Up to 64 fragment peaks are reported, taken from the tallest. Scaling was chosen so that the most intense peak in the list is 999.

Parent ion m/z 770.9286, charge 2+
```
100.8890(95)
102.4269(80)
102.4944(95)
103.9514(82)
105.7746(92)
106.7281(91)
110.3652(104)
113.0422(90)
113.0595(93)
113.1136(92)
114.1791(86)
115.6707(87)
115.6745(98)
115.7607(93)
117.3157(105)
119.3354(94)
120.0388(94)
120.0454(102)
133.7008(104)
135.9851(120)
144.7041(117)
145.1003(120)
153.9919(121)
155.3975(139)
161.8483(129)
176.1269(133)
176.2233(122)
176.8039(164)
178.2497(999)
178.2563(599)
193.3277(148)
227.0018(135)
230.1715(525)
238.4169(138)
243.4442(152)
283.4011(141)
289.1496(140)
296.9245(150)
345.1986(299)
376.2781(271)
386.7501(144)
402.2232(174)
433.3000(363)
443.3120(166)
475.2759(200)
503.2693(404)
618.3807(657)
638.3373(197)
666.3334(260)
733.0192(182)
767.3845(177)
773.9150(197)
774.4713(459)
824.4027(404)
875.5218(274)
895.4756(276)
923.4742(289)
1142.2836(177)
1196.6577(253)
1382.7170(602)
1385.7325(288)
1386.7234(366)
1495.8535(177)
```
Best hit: (+229.16)-DGTYTGVGQGK(+229.16) (confidence 0.99)
Share of listed intensity explained: 41%
Species: Desulfitobacterium hafniense
Residues the ladder does not order: G8-Q9
Annotated peaks: 376.2781 (y1), 433.3000 (y2), 618.3807 (y4), 774.4713 (y6), 875.5218 (y7), 1196.6577 (y10), 345.1986 (b1), 402.2232 (b2), 503.2693 (b3), 666.3334 (b4), 767.3845 (b5), 824.4027 (b6), 923.4742 (b7), 475.2759 (a3), 638.3373 (a4), 895.4756 (a7), 230.1715 (cleaved tag)

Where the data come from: Taxonomy: Desulfitobacterium hafniense DCB-2. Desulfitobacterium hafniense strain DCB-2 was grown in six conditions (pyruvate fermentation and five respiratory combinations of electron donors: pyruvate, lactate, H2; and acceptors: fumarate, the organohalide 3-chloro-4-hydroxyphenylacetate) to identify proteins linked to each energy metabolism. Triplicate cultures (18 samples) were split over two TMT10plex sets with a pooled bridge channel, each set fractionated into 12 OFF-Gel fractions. Recorded for this sample: strain: DCB-2; material: cells; extract: OFF-Gel peptide fraction; fraction: 10. Digestion protease: trypsin. MS/MS on Orbitrap Fusion Lumos, fragmentation by HCD.